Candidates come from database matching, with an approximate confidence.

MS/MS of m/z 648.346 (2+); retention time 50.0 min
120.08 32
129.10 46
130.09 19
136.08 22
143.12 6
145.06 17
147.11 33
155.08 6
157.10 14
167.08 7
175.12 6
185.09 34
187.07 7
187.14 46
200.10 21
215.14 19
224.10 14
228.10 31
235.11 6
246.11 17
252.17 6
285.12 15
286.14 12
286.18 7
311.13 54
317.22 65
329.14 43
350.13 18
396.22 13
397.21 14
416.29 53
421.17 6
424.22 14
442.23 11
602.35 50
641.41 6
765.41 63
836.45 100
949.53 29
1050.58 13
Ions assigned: 147.11 y1 +K, 317.22 y3 +GL, 416.29 y4 +V, 602.35 y6 +GE, 765.41 y7 +Y, 836.45 y8 +A, 949.53 y9 +L, 1050.58 y10 +T, 145.06 b2 +SG, 246.11 b3 +T, 129.10 y1-H2O, 130.09 y1-NH3, 228.10 b3-H2O, 329.14 b4-H2O, 442.23 b5-H2O, 157.10 VG internal, 187.07 GE internal, 187.14 TL-CO internal, 215.14 TL internal, 235.11 AY internal, 286.14 GEV internal, 286.18 TLA internal, 350.13 YGE internal, 421.17 AYGE internal, 136.08 imm. Y
Sequence: SGTTLAYGEVGLK - very high, 99%
Calculated monoisotopic mass: 1294.6769 Da
Intensity explained: 75%
Cleavages seen: 9 of 12
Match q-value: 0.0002
Neutral mass: 1294.677 Da
Residues whose order the peaks leave open: S1-G2, G8-E9, G11-L12

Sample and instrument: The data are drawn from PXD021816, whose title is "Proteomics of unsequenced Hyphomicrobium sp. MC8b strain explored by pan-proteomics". Sample source (organism): Hyphomicrobium sp. MC8b. Recorded for this sample: strain: MC8b; material: cells; medium: mineral minimal medium; time: exponential phase; genome: PRJEB40967. Digestion of the proteins employed trypsin. The instrument used was Q Exactive HF.